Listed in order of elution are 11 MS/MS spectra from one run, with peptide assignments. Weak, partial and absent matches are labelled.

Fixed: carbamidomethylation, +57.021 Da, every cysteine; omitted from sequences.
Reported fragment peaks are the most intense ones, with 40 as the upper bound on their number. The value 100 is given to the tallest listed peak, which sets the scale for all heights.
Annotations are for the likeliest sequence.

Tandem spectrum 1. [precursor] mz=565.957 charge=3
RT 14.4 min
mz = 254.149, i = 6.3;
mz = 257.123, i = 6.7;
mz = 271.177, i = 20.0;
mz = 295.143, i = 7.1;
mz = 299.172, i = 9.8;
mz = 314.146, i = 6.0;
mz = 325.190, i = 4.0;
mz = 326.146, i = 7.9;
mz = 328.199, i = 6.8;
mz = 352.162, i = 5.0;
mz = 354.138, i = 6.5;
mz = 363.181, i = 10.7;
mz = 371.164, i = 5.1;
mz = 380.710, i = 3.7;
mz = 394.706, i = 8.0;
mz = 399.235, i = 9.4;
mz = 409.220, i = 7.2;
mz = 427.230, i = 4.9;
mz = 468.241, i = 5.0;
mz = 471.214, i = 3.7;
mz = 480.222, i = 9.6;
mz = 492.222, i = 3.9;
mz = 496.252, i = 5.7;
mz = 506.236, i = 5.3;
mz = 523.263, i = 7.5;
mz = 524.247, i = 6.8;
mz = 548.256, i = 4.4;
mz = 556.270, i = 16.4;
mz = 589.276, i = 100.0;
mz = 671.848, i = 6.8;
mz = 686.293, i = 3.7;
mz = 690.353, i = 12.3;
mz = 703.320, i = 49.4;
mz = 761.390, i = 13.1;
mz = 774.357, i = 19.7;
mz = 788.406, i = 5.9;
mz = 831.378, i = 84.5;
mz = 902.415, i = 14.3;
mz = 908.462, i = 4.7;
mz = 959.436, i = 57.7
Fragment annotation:
* 690.353 = y(7)
* 761.390 = y(8)
* 908.462 = y(9)
* 523.263 = y(10)(2+)
* 671.848 = y(13)(2+)
* 788.406 = b(8)
* 394.706 = b(8)(2+)
* 468.241 = b(9)(2+)
Candidate peptides:
- [Gln->pyro-Glu]-QGGKPVTHFAGGVSNTR - 90%
Apparently also in the isolation window: GLGAGANPEMGR (2+), giving b(4) 299.172, y(3) 363.181, b(6) 427.230, y(4) 492.222, y(5) 589.276, y(6) 703.320, y(7) 774.357, y(8) 831.378, y(9) 902.415, y(10) 959.436

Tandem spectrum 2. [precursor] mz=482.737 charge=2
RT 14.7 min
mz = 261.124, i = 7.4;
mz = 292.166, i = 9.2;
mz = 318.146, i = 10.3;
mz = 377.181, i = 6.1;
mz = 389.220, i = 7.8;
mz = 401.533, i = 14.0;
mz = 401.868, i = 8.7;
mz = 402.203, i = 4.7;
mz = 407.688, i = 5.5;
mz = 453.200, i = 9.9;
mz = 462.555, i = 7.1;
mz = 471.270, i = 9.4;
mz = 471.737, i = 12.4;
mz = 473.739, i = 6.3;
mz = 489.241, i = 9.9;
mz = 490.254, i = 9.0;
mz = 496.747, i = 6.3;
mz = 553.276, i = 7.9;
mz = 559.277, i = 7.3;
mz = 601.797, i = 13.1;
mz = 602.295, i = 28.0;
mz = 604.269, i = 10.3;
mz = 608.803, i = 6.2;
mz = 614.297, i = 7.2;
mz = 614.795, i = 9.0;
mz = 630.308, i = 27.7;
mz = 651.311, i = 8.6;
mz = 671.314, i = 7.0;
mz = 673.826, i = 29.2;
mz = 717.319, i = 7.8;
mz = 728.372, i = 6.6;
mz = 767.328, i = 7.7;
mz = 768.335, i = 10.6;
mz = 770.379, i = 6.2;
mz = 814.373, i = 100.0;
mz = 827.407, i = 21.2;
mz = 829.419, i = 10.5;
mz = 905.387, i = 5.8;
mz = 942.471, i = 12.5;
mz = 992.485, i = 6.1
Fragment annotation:
* 614.297 = y(4)
* 671.314 = y(5)
* 770.379 = y(6)
* 827.407 = y(7)
* 377.181 = y(6)-NH3(2+)
* 473.739 = parent-H2O(2+)
Candidate peptides:
- HGVGYFER - 90%

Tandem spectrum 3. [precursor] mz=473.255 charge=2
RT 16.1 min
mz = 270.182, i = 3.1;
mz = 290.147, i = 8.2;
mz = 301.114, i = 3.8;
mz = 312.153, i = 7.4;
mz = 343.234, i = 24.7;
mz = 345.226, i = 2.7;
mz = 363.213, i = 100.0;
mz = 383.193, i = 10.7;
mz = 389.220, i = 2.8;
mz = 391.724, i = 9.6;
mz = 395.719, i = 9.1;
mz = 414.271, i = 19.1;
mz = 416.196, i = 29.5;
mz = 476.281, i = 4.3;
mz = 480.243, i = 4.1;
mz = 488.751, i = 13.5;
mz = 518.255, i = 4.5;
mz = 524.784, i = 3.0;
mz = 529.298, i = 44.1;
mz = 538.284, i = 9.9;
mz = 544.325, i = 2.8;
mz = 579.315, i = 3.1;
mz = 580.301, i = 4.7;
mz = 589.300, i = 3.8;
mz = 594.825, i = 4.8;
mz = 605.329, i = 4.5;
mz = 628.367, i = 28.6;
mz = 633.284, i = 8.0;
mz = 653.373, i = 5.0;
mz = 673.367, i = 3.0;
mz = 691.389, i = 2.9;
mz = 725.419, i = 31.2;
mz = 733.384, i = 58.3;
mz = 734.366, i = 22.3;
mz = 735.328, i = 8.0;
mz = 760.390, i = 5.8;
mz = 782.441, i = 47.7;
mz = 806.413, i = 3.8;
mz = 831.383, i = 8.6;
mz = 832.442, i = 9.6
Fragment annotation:
* 343.234 = y(3)
* 414.271 = y(4)
* 529.298 = y(5)
* 628.367 = y(6)
* 725.419 = y(7)
* 363.213 = y(7)(2+)
* 782.441 = y(8)
* 391.724 = y(8)(2+)
* 290.147 = a(3)
* 312.153 = internal PVD
* 383.193 = internal PVDA
* 480.243 = internal PVDAP
* 579.315 = internal PVDAPV
Candidate peptides:
- YGPVDAPVK - 99%

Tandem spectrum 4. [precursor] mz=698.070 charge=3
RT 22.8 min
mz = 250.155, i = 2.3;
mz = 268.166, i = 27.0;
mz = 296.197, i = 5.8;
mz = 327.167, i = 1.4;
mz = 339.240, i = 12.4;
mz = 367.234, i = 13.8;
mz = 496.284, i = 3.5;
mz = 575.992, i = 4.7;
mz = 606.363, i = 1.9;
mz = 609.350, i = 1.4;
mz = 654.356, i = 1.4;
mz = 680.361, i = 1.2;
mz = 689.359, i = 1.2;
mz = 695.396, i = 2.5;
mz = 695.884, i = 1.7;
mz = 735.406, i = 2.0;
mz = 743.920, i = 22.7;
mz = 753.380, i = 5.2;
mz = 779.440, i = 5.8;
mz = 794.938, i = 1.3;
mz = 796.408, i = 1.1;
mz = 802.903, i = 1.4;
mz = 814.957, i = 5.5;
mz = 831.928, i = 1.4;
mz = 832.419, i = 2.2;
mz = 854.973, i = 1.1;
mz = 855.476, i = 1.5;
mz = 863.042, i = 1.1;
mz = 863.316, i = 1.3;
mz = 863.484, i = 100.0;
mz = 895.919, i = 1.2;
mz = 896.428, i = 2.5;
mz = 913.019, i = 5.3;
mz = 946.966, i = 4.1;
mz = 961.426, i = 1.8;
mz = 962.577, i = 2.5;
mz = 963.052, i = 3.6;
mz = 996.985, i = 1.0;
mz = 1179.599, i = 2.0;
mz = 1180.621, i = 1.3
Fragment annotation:
* 695.396 = y(13)(2+)
* 743.920 = y(14)(2+)
* 779.440 = y(15)(2+)
* 814.957 = y(16)(2+)
* 863.484 = y(17)(2+)
* 913.019 = y(18)(2+)
* 268.166 = b(3)
* 367.234 = b(4)
* 606.363 = b(7)
* 735.406 = y(14)-NH3(2+)
* 854.973 = y(17)-NH3(2+)
* 250.155 = b(3)-H2O
* 339.240 = a(4)
* 296.197 = internal PVV
* 855.476 = y(17)-NH3(2+) iso1
Candidate peptides:
- APVVPAAPPPRPVQAAPVMAR - 90%

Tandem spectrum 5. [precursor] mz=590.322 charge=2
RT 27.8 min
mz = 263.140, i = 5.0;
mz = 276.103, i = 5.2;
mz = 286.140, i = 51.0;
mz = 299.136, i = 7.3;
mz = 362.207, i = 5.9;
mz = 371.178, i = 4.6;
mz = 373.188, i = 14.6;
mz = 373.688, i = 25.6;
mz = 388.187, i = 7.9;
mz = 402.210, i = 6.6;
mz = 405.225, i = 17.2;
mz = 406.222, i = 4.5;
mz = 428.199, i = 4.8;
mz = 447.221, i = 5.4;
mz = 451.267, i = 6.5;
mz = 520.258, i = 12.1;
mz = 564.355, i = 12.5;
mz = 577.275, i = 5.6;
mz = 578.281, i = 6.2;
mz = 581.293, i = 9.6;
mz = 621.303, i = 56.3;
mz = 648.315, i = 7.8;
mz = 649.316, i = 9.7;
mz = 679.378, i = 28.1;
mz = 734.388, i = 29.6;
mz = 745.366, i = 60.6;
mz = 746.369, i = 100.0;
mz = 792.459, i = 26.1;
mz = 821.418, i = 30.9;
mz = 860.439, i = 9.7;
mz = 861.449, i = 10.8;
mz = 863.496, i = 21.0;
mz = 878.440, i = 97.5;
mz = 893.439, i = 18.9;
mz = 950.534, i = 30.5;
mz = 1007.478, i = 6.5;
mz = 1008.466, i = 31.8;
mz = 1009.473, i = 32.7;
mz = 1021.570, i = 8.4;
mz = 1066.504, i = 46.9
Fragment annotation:
* 451.267 = y(3)
* 564.355 = y(4)
* 679.378 = y(5)
* 792.459 = y(6)
* 863.496 = y(7)
* 950.534 = y(8)
* 1021.570 = y(9)
* 388.187 = b(5)
* 299.136 = b(4)-H2O
Candidate peptides:
- TGASALDIYLR - 99%
Apparently also in the isolation window: LGMGSITDVMR (2+), giving y(4) 520.258, y(5) 621.303, y(6) 734.388, y(7) 821.418, y(8) 878.440, y(10) 1066.504

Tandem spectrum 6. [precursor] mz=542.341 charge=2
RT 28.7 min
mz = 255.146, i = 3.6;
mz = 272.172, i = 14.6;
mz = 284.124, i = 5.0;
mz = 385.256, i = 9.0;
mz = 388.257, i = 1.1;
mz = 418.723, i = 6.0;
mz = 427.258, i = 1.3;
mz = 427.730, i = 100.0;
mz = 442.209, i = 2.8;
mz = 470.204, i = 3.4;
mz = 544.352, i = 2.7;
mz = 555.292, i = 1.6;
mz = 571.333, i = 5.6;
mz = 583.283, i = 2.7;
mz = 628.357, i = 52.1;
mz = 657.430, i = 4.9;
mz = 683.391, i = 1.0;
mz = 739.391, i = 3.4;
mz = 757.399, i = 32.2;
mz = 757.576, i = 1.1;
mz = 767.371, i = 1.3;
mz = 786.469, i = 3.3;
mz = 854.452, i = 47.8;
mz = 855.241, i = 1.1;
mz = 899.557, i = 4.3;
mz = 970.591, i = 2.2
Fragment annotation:
* 388.257 = y(3)
* 544.352 = y(5)
* 657.430 = y(6)
* 786.469 = y(7)
* 899.557 = y(8)
* 970.591 = y(9)
* 427.258 = b(4)
Candidate peptides:
- LALEIGVIQK - 90%
Apparently also in the isolation window: DLPEGWIPR (2+), giving y(2) 272.172, y(3) 385.256, y(4) 571.333, y(5) 628.357, y(6) 757.399, y(7) 854.452

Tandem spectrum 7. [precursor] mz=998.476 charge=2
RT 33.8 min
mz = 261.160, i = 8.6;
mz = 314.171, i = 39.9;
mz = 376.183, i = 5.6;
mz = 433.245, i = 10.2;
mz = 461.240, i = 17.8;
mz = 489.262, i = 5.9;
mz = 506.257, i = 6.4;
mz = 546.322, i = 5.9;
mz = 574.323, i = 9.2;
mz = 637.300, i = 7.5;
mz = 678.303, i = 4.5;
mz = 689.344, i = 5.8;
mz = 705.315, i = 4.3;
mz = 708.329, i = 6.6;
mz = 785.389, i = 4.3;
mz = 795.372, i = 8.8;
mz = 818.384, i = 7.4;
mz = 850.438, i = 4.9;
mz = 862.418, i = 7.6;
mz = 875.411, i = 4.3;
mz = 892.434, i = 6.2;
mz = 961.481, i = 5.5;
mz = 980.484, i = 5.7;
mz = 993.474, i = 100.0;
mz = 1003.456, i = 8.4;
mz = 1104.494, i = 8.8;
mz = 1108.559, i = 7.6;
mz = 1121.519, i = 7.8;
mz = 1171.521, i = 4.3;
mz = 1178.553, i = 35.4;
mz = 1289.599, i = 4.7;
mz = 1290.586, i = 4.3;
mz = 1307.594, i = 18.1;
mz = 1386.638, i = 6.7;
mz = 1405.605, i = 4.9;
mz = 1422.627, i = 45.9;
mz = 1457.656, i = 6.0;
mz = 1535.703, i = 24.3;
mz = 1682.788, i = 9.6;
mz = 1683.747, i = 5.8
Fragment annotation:
* 506.257 = y(4)
* 637.300 = y(5)
* 708.329 = y(6)
* 795.372 = y(7)
* 993.474 = y(9)
* 1121.519 = y(10)
* 1178.553 = y(11)
* 1307.594 = y(12)
* 1422.627 = y(13)
* 1535.703 = y(14)
* 1682.788 = y(15)
* 314.171 = b(3)
* 461.240 = b(4)
* 574.323 = b(5)
* 689.344 = b(6)
* 818.384 = b(7)
* 875.411 = b(8)
* 1003.456 = b(9)
* 1104.494 = y(10)-NH3
* 1289.599 = y(12)-H2O
* 1290.586 = y(12)-NH3
* 1405.605 = y(13)-NH3
* 433.245 = a(4)
* 261.160 = internal LF
* 376.183 = internal FLD
Candidate peptides:
- AELFLDEGQPTSAMDMLK - 99%

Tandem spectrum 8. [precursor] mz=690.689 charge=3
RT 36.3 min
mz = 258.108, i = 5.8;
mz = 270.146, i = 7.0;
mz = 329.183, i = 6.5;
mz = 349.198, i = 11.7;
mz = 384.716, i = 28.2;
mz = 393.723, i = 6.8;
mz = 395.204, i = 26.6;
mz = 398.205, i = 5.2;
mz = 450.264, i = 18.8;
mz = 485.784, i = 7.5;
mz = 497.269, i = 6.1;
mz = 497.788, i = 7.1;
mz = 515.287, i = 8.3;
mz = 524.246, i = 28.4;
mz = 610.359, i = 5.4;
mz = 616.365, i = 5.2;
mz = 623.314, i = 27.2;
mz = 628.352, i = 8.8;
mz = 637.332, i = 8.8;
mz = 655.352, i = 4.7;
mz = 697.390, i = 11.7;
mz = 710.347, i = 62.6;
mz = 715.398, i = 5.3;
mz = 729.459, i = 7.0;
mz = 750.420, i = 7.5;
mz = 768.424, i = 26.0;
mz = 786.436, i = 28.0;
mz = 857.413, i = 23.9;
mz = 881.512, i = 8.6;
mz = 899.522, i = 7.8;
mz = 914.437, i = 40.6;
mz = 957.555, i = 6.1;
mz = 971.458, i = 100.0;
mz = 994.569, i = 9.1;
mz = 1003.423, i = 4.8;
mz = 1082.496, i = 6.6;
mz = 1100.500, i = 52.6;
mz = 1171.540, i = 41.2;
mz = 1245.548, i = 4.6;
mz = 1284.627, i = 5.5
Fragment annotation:
* 395.204 = y(3)
* 524.246 = y(4)
* 623.314 = y(5)
* 710.347 = y(6)
* 857.413 = y(7)
* 914.437 = y(8)
* 971.458 = y(9)
* 1100.500 = y(10)
* 1171.540 = y(11)
* 1284.627 = y(12)
* 329.183 = b(3)
* 515.287 = b(5)
* 715.398 = b(7)
* 786.436 = b(8)
* 899.522 = b(9)
* 1082.496 = y(10)-H2O
* 398.205 = b(4)-H2O
* 497.269 = b(5)-H2O
* 610.359 = b(6)-H2O
* 697.390 = b(7)-H2O
* 768.424 = b(8)-H2O
* 881.512 = b(9)-H2O
* 258.108 = internal AEG
Candidate peptides:
- VQTSVLSALAEGGFSVEGYR - 99%

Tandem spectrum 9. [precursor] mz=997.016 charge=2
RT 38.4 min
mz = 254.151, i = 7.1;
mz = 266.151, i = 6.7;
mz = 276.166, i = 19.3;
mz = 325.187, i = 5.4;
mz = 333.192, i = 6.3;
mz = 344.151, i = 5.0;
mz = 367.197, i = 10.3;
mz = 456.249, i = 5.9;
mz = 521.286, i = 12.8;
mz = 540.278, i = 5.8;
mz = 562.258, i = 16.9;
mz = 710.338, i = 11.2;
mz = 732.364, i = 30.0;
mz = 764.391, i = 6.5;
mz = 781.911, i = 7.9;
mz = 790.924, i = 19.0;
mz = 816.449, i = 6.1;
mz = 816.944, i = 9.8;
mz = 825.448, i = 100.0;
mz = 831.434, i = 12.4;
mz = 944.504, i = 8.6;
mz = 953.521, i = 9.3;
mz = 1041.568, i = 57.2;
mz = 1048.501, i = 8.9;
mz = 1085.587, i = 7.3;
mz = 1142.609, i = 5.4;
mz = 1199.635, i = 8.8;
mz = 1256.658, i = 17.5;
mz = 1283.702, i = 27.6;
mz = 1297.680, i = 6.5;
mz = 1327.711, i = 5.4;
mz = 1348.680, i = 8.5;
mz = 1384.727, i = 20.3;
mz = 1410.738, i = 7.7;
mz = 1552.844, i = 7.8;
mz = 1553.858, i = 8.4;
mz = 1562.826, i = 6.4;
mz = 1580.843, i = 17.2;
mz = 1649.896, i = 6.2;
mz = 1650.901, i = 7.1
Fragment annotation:
* 333.192 = y(2)
* 1283.702 = y(11)
* 1552.844 = y(14)
* 1649.896 = y(15)
* 825.448 = y(15)(2+)
* 344.151 = b(3)
* 710.338 = b(7)
* 816.449 = y(15)-H2O(2+)
* 816.944 = y(15)-NH3(2+)
* 266.151 = internal PPA
* 367.197 = internal PPAT
* 1553.858 = y(14) iso1
* 1650.901 = y(15) iso1
Candidate peptides:
- DVEPPATPLEAQLAEVWK - 90%
Apparently also in the isolation window: LSSSVGVDLLNPDLPVGAGGTPLVGIGGGDTR (3+), giving y(2) 276.166, y(6) 562.258, y(8) 732.364, y(9) 831.434, y(11) 1041.568, b(11) 1085.587, y(13) 1199.635, y(14) 1256.658, y(16) 1384.727, y(18) 1580.843

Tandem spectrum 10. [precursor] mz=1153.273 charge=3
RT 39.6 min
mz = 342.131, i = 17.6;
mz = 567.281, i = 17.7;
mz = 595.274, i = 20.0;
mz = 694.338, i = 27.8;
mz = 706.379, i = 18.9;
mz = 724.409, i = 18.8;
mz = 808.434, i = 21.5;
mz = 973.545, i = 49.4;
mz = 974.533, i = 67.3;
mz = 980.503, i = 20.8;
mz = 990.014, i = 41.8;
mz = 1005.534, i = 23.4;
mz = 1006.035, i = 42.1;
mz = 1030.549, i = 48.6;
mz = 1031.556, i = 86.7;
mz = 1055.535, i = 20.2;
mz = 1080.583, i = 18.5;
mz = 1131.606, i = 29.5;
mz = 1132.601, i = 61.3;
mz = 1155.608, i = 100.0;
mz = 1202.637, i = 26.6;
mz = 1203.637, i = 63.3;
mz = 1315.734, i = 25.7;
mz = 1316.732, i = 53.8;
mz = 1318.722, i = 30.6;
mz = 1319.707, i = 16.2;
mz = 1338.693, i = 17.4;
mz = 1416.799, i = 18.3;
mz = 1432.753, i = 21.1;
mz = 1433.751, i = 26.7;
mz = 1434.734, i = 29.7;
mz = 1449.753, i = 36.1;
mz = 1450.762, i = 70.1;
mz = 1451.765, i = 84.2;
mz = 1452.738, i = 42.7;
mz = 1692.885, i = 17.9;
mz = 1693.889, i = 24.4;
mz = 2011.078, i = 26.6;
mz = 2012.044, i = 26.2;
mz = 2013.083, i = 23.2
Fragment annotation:
* 973.545 = y(9)
* 1030.549 = y(10)
* 1131.606 = y(11)
* 1202.637 = y(12)
* 1315.734 = y(13)
* 980.503 = b(10)
* 1449.753 = b(14)
* 706.379 = b(7)-NH3
* 1432.753 = b(14)-NH3
* 1433.751 = b(14)-NH3 iso1
Candidate peptides:
- QPGVELVAGEVEQLPEDGPVVIATGPLTSDALTR - 60%

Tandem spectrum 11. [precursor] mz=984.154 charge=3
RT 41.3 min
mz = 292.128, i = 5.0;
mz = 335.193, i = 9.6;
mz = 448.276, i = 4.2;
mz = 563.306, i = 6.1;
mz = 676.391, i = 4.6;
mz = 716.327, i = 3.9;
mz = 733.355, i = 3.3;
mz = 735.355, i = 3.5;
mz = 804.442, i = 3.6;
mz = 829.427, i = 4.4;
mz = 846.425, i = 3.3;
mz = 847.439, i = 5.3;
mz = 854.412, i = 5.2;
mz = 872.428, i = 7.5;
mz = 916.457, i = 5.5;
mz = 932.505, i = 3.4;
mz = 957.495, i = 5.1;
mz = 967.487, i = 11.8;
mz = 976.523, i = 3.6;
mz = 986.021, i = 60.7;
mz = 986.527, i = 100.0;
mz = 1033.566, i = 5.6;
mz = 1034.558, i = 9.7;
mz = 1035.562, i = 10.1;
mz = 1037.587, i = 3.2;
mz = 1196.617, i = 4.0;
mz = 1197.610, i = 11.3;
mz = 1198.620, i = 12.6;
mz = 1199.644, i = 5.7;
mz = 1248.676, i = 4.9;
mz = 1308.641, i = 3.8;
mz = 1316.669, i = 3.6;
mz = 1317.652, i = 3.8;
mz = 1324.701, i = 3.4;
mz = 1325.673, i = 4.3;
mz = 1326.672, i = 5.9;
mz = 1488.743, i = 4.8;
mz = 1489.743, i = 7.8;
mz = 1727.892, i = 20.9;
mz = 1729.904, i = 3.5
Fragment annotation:
* 335.193 = y(3)
* 448.276 = y(4)
* 563.306 = y(5)
* 676.391 = y(6)
* 804.442 = y(7)
* 932.505 = y(8)
* 1033.566 = y(9)
* 1196.617 = y(10)
* 733.355 = b(7)
* 846.425 = b(8)
* 735.355 = y(12)-H2O(2+)
* 716.327 = b(7)-NH3
* 916.457 = b(9)-NH3
Candidate peptides:
- AFSNAELLSLQASMYQYTQQLDLTSK - 90%

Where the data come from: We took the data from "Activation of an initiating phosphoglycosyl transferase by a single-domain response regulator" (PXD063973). Origin (species): Myxococcus xanthus DK 1622. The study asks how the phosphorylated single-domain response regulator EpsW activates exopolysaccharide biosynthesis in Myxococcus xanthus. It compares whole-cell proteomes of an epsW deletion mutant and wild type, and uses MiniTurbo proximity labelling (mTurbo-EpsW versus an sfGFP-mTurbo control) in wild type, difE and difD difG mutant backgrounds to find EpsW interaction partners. Recorded for this sample: strain: DK1622 background; material: cells. Digest: trypsin. Instrument and fragmentation method: Orbitrap Exploris 480, HCD.